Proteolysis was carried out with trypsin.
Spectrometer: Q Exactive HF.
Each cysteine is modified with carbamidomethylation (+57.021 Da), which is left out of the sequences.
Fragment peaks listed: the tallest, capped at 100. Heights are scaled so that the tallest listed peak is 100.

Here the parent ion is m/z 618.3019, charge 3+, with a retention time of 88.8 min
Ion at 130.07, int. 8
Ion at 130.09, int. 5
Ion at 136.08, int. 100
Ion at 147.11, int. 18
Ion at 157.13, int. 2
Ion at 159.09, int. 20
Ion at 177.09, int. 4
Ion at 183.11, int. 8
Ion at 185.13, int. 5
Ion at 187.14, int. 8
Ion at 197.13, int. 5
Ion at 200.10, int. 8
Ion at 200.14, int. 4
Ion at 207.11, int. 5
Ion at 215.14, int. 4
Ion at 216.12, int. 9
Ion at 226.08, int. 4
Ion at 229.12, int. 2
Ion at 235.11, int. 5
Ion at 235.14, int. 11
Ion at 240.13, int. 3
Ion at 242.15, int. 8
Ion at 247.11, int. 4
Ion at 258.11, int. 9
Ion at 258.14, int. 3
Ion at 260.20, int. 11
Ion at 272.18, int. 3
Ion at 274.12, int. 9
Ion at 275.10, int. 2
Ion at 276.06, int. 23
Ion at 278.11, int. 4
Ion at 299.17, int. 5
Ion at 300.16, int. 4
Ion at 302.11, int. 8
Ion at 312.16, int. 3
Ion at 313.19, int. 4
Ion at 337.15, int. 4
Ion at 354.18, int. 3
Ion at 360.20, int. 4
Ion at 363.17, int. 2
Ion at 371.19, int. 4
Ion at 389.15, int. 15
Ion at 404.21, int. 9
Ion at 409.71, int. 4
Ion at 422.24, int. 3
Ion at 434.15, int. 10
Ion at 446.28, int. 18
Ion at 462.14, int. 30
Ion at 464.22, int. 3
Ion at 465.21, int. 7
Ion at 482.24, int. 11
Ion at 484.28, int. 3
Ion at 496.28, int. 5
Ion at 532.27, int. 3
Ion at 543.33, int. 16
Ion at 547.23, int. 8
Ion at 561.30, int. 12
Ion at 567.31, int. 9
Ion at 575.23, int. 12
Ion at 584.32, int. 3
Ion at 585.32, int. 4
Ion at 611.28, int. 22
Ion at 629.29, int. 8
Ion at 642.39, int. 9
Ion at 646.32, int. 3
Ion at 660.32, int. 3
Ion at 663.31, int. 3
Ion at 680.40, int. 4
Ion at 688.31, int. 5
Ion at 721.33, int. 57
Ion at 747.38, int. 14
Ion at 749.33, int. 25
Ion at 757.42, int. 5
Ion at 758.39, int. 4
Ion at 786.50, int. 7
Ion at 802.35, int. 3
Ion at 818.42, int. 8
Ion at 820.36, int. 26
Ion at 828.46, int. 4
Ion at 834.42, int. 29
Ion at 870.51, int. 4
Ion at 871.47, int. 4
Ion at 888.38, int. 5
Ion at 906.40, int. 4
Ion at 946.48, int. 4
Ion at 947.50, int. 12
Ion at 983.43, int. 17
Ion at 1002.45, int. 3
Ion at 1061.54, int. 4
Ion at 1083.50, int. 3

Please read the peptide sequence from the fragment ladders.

Precursor m/z 618.3019 at 3+ works out to 1851.884 Da neutral mass.

From the C-terminus, the y series, with water plus one proton (19.018) as its origin:
y1 147.11: +128.09 = K
y2 260.20: +113.09 = L/I
y3 446.28: +186.08 = W
y4 561.30: +115.02 = D
y5 721.33: +160.03 = C(+57.02)
y6 834.42: +113.09 = L/I
y7 947.50: +113.08 = L/I
y8 1061.54: +114.04 = N
MH+ - last y ion: 791.35 = a gap (residues unknown)

b ions in order from the N-terminus, measured from a proton (1.007):
b? 629.29: +628.28 = a gap (residues unknown)
b? 906.40: +277.11 = a gap, perhaps N + Y

From b 629.29, y 1061.54 and the neutral mass: 163.07 = Y

Partial sequence: [628.28 Da]YNLLCDWLK. L = Leu or Ile.

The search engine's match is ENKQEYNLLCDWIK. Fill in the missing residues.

ENKQE weighs 628.282, for the gap of 628.28.
Its calculated mass is 1851.883 Da, and the precursor gives 1851.884.

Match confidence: 0.99
Marked peaks:
- y1, 147.11
- y2, 260.20
- y3, 446.28
- y4, 561.30
- y5, 721.33
- y6, 834.42
- y7, 947.50
- y8, 1061.54
- b5, 629.29
- b7, 906.40
- y1-NH3, 130.09
- b2-H2O, 226.08
- b3-H2O, 354.18
- b4-H2O, 482.24
- b5-H2O, 611.28
- b7-H2O, 888.38
- b8-NH3, 1002.45
- internal QE, 258.11
- internal LC, 274.12
- internal CD, 276.06
- internal YN, 278.11
- internal DW, 302.11
- internal LCD, 389.15
- internal CDW, 462.14
- internal LCDW, 575.23
- imm(Y), 136.08
- imm(W), 159.09
Likely also present: IQGVWYAQLAS (2+, m/z 618.33): y2 177.09, b2 242.15, b3 299.17, b5 584.32, b6 747.38, b7 818.42, b8 946.48